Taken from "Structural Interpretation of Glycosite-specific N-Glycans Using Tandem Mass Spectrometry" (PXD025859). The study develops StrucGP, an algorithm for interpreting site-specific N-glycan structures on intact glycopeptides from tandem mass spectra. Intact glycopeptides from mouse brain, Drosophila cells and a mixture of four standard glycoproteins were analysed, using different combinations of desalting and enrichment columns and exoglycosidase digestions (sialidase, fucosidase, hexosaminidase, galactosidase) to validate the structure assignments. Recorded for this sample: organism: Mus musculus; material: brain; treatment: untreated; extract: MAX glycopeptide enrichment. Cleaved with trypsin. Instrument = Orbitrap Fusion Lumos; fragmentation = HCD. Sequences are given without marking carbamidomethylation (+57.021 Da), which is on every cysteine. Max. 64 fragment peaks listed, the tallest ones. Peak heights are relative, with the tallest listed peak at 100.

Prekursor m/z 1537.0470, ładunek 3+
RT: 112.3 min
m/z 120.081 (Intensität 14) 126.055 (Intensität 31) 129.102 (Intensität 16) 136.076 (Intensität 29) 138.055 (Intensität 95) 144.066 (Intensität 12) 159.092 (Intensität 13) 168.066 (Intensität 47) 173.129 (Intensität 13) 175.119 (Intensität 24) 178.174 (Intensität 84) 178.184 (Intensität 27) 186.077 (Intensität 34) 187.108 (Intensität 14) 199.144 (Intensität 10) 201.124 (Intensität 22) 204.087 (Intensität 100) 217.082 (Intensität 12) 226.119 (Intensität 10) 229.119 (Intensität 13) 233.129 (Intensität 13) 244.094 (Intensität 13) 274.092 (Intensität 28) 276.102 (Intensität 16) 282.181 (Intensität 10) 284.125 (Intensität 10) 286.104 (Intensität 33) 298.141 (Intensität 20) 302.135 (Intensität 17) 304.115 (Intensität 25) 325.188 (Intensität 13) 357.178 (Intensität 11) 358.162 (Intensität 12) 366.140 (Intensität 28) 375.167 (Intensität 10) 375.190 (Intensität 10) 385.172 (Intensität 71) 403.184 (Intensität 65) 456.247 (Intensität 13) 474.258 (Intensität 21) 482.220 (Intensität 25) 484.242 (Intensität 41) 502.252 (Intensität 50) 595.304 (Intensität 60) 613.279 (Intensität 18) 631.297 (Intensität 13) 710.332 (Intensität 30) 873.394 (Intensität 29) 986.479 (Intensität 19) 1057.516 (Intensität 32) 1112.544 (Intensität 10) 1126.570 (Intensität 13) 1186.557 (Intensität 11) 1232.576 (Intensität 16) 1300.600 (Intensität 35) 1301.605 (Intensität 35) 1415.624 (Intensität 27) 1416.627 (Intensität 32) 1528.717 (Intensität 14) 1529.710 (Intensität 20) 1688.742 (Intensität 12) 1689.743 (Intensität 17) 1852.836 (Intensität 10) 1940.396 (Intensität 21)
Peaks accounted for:
y1 +R	175.119
y3 +CF	482.220
y4 +I	595.304
y5 +D	710.332
y6 +Y	873.394
y7 +L	986.479
y8 +A	1057.516
y9 +E	1186.557
y10 +N	1300.600
y11 +D	1415.624
y12 +I	1528.717
y13 +C	1688.742
b2 +VS	187.108
b3 +D	302.135
b4 +T	403.184
b5 +V	502.252
b3-H2O	284.125
b4-H2O	385.172
b5-H2O	484.242
a4	375.190
a5	474.258
int(SDT-H2O)	286.104
int(SDT)	304.115
int(LVEN)	456.247
imm. F	120.081
imm. Y	136.076
y10 isotope	1301.605
y11 isotope	1416.627
y12 isotope	1529.710
y13 isotope	1689.743
Peptide call: VSDTVVEPYN[Deamidated]ATLSIHQ[Deamidated]LVENTDETYCIDNEALYDICFR
Certainty: 0.25
Lower-ranked matches: VSDTVVEPYNATLSIHQ[Deamidated]LVEN[Deamidated]TDETYCIDNEALYDICFR (0.25); VSDTVVEPYN[Deamidated]ATLSIHQLVEN[Deamidated]TDETYCIDNEALYDICFR (0.20); VSDTVVEPYNATLSIHQ[Deamidated]LVENTDETYCIDNEALYDICFR picked at isotope +1 (0.10)